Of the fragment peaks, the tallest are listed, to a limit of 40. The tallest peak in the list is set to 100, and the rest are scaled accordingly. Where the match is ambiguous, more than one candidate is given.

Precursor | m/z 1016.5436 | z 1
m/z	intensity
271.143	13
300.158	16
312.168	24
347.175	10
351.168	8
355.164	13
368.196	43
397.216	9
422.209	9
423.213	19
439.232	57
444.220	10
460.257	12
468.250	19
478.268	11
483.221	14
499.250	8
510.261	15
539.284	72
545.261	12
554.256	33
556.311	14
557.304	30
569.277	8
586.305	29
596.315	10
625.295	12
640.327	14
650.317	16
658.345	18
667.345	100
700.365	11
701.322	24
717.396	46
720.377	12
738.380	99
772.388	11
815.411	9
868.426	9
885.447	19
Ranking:
#1 ALDPAAQAFL	99%
Chemical formula: C47H73N11O14
Calculated mass: 1015.5338 Da
Error: +2.4 ppm
Matched intensity: 67%
Backbone bonds with an ion: 6 of 9
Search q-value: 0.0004
From protein: Protein phosphatase 1 regulatory subunit 15B (PPP1R15B, Q5SWA1)
Location: 166-175
Measured neutral mass: 1015.536 Da
Order taken from the database: A1-D3, P4-A5
Peak assignments:
- b(7), 667.345
- b(8), 738.380
- b(6), 539.284
- int(PAAQA), 439.232
- y(7), 717.396
- int(PAAQ), 368.196
- int(PAAQAF), 586.305
- b(5), 468.250
- b(9), 885.447
- b(3), 300.158
- b(7)-17, 650.317
- int(AAQ), 271.143
- int(DPAA), 355.164
- y(4)-18, 460.257
- b(8)-18, 720.377
- y(7)-17, 700.365
- y(4), 478.268
- int(QAF), 347.175
- int(LDPA), 397.216
- b(9)-17, 868.426

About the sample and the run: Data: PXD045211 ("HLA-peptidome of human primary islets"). Species sampled: Homo sapiens. Sample conditions: material: pancreatic islets; clinical group: non-diabetic donor; treatment: none (untreated); extract: HLA class I-bound peptides (W6/32 immunoprecipitation). Protease treatment was omitted before the peptides were measured. MS used: timsTOF SCP.